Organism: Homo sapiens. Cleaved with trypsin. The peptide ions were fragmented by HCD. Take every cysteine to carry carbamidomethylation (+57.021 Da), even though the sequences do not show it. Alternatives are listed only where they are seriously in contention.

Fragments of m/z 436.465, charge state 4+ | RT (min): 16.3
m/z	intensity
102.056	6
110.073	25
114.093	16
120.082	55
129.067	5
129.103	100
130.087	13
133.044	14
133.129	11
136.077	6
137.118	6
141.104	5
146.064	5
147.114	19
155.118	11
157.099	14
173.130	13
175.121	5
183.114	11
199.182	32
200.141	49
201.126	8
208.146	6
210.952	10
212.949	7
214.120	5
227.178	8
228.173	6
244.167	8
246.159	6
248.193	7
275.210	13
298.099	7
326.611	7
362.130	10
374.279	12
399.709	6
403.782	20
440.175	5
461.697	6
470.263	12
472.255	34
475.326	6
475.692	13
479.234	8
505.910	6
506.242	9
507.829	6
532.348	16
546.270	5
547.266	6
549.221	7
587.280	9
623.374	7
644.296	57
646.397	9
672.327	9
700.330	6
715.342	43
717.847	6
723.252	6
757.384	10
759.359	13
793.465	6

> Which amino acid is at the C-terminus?
K, that is, lysine.

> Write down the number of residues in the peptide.
Length: 15 residues.

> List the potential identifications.
NICHHCGAFNGTVKK (confident, 99%)

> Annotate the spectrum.
- 110.073: imm. H
- 120.082: imm. F
- 129.103: y(1)-18
- 130.087: y(1)-17
- 133.044: imm. C(cam)
- 147.114: y(1)
- 200.141: a(2)
- 275.210: y(2)
- 374.279: y(3)
- 440.175: b(7)^2
- 475.326: y(4)
- 475.692: b(8)^2
- 505.910: y(13)^3
- 506.242: y(13)^3+i
- 532.348: y(5)
- 549.221: b(9)^2
- 646.397: y(6)
- 793.465: y(7)

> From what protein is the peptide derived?
DNA-directed RNA polymerase III subunit RPC1 (POLR3A, O14802), residues 154 to 168.

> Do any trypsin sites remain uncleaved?
1, C-terminal to K14.

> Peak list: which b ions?
b7, b8 and b9.

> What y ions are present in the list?
y1, y2, y3, y4, y5, y6, y7 and y13.